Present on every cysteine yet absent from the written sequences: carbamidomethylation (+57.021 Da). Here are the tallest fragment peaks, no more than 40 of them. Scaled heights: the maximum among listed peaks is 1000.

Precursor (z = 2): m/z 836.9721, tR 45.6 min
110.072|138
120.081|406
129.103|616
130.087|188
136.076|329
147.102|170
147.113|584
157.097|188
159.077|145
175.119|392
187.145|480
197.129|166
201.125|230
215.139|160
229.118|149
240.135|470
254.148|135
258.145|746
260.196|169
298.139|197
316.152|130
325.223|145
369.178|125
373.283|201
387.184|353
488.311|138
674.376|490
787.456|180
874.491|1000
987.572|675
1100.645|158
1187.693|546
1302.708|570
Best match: VGTLDSLLSLADDLLK
Estimated confidence: 99%
Mods: none
Formula: C74H129N17O26
Monoisotopic mass: 1671.9295 Da
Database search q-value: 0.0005
Explained peaks: 129.103 a2, 130.087 y1-NH3, 147.113 y1, 157.097 b2, 159.077 internal GT, 187.145 internal TL-CO, 197.129 internal TL-H2O, 201.125 internal SL, 215.139 internal TL, 229.118 internal LD, 240.135 b3-H2O, 258.145 b3, 260.196 y2, 298.139 internal LDS-H2O, 316.152 internal LDS, 373.283 y3, 488.311 y4, 674.376 y6, 787.456 y7, 874.491 y8, 987.572 y9, 1100.645 y10, 1187.693 y11, 1302.708 y12

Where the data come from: Proteins were subjected to digestion with trypsin. Mass spectrometer used: Q Exactive.